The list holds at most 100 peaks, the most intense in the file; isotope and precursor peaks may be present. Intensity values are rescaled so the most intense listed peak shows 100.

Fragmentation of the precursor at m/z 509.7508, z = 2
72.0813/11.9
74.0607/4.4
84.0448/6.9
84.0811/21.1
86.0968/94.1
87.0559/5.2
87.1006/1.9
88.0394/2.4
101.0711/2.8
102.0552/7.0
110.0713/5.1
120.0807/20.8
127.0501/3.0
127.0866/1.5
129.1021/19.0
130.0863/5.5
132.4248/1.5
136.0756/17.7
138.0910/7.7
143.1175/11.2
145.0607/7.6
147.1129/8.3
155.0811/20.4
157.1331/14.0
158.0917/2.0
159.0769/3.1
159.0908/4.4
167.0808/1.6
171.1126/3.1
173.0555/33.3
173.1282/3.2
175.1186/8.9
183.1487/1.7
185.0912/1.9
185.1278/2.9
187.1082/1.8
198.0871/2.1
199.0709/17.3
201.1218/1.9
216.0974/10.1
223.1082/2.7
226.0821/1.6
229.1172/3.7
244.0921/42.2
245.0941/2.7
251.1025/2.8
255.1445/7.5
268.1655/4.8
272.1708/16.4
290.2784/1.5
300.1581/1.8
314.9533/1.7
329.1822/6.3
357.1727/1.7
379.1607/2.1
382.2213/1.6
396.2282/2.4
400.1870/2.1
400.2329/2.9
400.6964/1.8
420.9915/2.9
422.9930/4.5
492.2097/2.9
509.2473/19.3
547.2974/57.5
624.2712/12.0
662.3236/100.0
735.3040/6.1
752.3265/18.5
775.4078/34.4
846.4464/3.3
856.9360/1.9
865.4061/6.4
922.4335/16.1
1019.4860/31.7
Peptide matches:
1. N(+0.98)GAIDFQPR (prob. 99%)
Modifications: deamidation on N1
Calculated monoisotopic mass: 1017.4880 Da
Share of listed intensity explained: 59%
Cleavages seen: 7 of 8
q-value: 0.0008
Observed mass: 1017.487 Da
Stretches of unproven order: N1-G2
Explained peaks:
m/z 175.1186: y1
m/z 272.1708: y2
m/z 400.2329: y3
m/z 547.2974: y4
m/z 662.3236: y5
m/z 775.4078: y6
m/z 846.4464: y7
m/z 173.0555: b2
m/z 244.0921: b3
m/z 357.1727: b4
m/z 158.0917: y1-NH3
m/z 255.1445: y2-NH3
m/z 382.2213: y3-H2O
m/z 226.0821: b3-H2O
m/z 88.0394: a1
m/z 145.0607: a2
m/z 216.0974: a3
m/z 329.1822: a4
m/z 157.1331: int AI-CO
m/z 185.1278: int AI
m/z 201.1218: int ID-CO
m/z 229.1172: int ID
m/z 84.0448: immonium Q-NH3
m/z 86.0968: immonium L/I
m/z 101.0711: immonium Q
m/z 120.0807: immonium F
m/z 87.1006: immonium L/I 13C
m/z 245.0941: b3 13C

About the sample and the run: The sample was taken from Flavobacterium johnsoniae. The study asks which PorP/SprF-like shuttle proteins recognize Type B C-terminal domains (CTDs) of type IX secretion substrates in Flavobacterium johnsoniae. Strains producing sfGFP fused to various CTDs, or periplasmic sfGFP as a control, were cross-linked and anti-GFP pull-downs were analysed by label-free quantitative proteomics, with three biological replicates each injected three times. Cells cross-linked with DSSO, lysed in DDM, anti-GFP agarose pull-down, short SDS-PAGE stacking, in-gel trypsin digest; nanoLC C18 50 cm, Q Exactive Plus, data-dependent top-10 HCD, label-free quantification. Sample details: strain: CJ1827 (streptomycin-resistant derivative of ATCC 17061); material: cell lysate; medium: Casitone Yeast Extract (CYE); extract: anti-GFP co-immunoprecipitation after DSSO cross-linking. The protease here was trypsin. For these measurements the instrument was Q Exactive Plus. Charge deconvolution was applied to those fragments whose charge was readable.